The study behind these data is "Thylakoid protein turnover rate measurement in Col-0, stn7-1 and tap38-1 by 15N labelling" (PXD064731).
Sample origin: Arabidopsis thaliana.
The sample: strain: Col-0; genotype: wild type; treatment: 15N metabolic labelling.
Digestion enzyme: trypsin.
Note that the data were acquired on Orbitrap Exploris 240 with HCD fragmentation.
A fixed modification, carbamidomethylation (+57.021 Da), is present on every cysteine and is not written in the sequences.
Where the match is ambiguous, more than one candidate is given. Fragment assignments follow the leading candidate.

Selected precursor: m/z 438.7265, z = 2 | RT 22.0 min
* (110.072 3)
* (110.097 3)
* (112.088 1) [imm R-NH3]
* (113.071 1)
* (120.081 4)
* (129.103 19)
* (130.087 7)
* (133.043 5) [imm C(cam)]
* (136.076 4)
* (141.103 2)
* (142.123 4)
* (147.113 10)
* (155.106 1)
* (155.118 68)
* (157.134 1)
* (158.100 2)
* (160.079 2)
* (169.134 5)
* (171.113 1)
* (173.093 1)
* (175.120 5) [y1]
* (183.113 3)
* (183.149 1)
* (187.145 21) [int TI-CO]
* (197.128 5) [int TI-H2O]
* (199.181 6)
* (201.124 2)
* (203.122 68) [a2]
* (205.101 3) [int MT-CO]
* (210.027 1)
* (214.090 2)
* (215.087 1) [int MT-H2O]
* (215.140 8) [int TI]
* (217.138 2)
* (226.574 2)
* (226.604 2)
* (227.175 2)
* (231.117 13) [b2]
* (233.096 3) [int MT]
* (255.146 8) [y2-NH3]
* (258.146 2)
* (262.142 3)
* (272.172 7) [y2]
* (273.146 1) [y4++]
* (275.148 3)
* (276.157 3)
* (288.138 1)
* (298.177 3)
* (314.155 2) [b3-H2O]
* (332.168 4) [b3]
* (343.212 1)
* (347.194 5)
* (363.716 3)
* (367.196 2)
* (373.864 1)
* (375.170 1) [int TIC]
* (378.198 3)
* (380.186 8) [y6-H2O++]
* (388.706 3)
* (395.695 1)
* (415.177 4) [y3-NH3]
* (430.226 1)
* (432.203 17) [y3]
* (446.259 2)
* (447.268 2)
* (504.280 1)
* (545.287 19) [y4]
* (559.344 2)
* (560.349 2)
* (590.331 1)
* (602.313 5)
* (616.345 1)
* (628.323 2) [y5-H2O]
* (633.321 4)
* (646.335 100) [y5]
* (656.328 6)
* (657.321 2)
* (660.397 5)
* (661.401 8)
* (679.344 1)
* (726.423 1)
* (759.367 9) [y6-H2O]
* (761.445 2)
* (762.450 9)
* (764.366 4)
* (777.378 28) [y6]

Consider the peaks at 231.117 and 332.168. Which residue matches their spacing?
For a gap of 101.051, the match is threonine (T), with residue mass 101.048.

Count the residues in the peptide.
Residue count: 7.

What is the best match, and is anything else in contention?
  VMTICPR (prob. 99%)

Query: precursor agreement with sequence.
The calculated value is m/z 438.7251, and the resulting error is +3.1 ppm.

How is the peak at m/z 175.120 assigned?
m/z 175.120 represents y1, namely the last residue (R), charge 1+.

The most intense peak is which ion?
m/z 646.335 is labelled y5, which refers to the last 5 residues (TICPR), charge 1+.